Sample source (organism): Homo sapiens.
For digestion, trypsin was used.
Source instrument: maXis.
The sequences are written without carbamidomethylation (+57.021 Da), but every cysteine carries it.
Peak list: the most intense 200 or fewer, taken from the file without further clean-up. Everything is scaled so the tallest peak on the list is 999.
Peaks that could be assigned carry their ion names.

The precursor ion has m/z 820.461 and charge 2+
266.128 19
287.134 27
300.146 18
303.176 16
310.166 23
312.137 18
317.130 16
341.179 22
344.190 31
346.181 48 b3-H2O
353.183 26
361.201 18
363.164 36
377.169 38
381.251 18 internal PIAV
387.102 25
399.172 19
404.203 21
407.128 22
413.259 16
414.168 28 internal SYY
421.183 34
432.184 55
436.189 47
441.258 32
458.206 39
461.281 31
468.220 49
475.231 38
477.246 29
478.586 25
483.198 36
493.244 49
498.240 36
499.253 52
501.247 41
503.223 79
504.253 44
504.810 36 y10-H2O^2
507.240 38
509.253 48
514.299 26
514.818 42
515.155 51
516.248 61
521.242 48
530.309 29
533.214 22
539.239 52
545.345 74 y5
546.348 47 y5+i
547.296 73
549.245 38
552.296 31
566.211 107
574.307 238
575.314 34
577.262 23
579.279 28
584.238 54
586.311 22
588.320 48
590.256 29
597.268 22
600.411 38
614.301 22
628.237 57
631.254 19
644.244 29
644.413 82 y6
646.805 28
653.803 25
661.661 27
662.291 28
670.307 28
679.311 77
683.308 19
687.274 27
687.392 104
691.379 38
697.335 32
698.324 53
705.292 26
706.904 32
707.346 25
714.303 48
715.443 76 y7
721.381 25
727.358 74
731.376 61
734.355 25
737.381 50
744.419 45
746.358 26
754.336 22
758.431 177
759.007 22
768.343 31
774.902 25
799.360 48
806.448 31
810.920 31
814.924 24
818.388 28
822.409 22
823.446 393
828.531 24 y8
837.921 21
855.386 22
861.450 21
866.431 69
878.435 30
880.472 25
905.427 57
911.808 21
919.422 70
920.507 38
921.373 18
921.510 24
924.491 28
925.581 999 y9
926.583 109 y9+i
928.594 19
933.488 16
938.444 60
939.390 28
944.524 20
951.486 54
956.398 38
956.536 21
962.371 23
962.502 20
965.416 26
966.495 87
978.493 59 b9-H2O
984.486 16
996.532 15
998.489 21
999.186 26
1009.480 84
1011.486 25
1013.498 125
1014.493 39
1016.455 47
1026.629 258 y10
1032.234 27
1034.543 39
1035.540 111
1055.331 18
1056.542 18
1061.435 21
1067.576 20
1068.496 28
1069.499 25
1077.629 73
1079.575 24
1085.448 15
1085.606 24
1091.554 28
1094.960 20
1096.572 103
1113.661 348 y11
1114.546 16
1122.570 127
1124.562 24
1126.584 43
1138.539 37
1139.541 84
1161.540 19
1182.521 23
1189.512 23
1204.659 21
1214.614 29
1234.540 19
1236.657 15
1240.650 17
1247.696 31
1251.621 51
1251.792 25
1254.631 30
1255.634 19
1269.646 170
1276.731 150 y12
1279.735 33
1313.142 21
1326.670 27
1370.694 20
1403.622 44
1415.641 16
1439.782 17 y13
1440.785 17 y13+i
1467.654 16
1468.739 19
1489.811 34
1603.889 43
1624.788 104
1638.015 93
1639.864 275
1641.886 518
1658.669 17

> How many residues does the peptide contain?
It has 15 residues.

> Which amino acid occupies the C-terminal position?
Arginine, written R.

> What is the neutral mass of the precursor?
That works out to 1638.907 Da: (m/z − 1.00728) × 2.

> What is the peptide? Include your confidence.
ISYYSTPIAVGTVIR, probable
Probable co-eluting peptide: AGDFLEANYMNLQR (2+, m/z 821.38): y2 303.176, y7 938.444, y8 1009.480, y10 1251.621, b13 1467.654